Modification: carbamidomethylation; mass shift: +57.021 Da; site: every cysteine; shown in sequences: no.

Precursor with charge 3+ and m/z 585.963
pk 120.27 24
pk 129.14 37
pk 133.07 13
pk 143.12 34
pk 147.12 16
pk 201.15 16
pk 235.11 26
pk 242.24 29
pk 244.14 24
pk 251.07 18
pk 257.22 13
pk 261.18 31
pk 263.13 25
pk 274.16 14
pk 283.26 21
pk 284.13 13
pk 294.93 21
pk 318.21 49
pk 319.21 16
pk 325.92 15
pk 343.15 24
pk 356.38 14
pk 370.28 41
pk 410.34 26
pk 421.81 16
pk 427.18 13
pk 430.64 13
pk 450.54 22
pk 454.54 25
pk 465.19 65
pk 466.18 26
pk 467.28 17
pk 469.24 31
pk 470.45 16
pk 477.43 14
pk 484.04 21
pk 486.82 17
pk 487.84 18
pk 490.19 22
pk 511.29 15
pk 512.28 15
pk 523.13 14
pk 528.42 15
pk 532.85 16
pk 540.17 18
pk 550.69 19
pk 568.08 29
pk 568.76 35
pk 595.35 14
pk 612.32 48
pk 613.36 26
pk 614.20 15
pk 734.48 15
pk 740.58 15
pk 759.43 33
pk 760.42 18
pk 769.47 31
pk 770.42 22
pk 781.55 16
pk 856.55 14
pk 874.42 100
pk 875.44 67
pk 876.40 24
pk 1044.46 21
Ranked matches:
1) IQQVDQGIDFFFGNK - 99%
Elemental formula: C81H118N20O24
Monoisotopic mass: 1754.8628 Da
Explained intensity: 45%
Backbone bonds with an ion: 12 of 14
Peak annotations:
y1 147.12
y2 261.18
y3 318.21
y4 465.19
y5 612.32
y6 759.43
y7 874.42
y9 1044.46
y9(2+) 523.13
b2 242.24
b3 370.28
b4 469.24
b7 769.47
y1-H2O 129.14
y2-NH3 244.14
y5-NH3 595.35
y4 M+1 466.18
y6 M+1 760.42
y7 M+1 875.44

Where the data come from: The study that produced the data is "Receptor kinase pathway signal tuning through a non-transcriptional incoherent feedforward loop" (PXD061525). The biological material was derived from Arabidopsis thaliana. Sample details: treatment: CLE45 peptide; material: seedlings; dose: 20 nM; time: 2 h treatment; extract: anti-GFP immunoprecipitate, MAKR5 gel band 60-100 kDa. Proteolytic enzyme: trypsin. These spectra were measured on Orbitrap Fusion. Fragment tolerance: 0.5 m/z.